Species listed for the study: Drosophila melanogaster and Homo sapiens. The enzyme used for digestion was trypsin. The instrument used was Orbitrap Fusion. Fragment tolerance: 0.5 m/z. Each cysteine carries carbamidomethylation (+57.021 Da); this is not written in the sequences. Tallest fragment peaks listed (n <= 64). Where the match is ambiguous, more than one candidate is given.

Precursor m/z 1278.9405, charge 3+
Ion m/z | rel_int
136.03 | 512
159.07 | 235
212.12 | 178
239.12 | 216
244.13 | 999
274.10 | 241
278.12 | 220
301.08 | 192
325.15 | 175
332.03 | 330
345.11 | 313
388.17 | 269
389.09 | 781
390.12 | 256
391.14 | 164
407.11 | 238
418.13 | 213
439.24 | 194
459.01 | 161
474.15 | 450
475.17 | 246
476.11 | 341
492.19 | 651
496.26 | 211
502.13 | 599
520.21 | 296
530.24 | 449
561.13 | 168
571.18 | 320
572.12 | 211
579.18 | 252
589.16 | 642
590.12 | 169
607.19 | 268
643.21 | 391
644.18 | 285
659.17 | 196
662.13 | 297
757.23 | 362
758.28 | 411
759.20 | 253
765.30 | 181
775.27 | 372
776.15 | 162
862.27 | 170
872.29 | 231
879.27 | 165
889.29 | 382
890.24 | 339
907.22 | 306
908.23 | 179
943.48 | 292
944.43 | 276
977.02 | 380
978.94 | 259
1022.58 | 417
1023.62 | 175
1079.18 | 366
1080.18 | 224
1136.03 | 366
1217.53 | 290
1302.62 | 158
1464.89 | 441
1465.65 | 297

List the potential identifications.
{"EGYGLSWNPNLNGYLLSASDDHTICLWDINATPK": 0.99}

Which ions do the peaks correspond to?
244.13 is y(2); 345.11 is y(3); 530.24 is y(5); 643.21 is y(6); 758.28 is y(7); 944.43 is y(8); 1217.53 is y(10); 943.48 is y(16)^2+; 978.94 is y(17)^2+; 1022.58 is y(18)^2+; 1079.18 is y(19)^2+; 1136.03 is y(20)^2+; 1302.62 is y(23)^2+; 1464.89 is y(26)^2+; 977.02 is y(26)^3+; 407.11 is b(4); 520.21 is b(5); 607.19 is b(6); 907.22 is b(8); 332.03 is b(3)-18; 389.09 is b(4)-18; 502.13 is b(5)-18; 589.16 is b(6)-18; 775.27 is b(7)-18; 889.29 is b(8)-18; 492.19 is a(5); 579.18 is a(6); 765.30 is a(7); 879.27 is a(8); 136.03 is imm. Y; 159.07 is imm. W; 390.12 is b(4)-18 13C; 590.12 is b(6)-18 13C; 759.20 is y(7) 13C; 776.15 is b(7)-18 13C; 908.23 is b(8) 13C

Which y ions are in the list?
y2, y3, y5, y6, y7, y8, y10, y16, y17, y18, y19, y20, y23 and y26.

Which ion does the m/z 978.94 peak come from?
At m/z 978.94: y(17)^2+, corresponding to the last 17 residues (ASDDHTICLWDINATPK), charge 2+.